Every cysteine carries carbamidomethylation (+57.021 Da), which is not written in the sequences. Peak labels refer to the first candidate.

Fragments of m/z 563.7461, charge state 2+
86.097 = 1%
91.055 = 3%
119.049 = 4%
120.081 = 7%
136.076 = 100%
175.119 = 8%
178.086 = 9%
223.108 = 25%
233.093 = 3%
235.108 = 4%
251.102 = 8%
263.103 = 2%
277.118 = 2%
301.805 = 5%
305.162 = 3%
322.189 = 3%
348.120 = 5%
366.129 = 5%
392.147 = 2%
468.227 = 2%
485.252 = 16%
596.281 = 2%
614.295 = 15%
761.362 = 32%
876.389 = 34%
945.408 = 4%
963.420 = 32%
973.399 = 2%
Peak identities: 175.119 -> y1 +R; 322.189 -> y2 +F; 485.252 -> y3 +Y; 614.295 -> y4 +E; 761.362 -> y5 +F; 876.389 -> y6 +D; 963.420 -> y7 +S; 251.102 -> b2 +YS; 366.129 -> b3 +D; 305.162 -> y2-NH3; 468.227 -> y3-NH3; 596.281 -> y4-H2O; 945.408 -> y7-H2O; 233.093 -> b2-H2O; 348.120 -> b3-H2O; 223.108 -> a2; 235.108 -> internal DF-CO; 263.103 -> internal DF; 277.118 -> internal FE; 392.147 -> internal DFE; 120.081 -> Imm-F; 136.076 -> Imm-Y
Candidates:
- YSDFEYFR 0.99
Molecular formula: C54H67N11O16
Calculated mass: 1125.4767 Da
Intensity explained: 93%
Bonds covered: 7 of 7
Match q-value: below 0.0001
Protein: Sorting nexin-3 (SMACR_12098, A0A8S8ZN66)
Location: 65-72
Species: Sordaria macrospora

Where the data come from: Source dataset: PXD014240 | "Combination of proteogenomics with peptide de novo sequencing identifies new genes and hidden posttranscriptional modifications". The biological source of the sample is Sordaria macrospora. Sample conditions: strain: R19027 (wild type); genotype: wild type; genome: PRJNA391581; material: mycelium; time: 7 days; medium: BMM liquid medium; method: trypsin digestion, pH 8. For digestion, trypsin was used.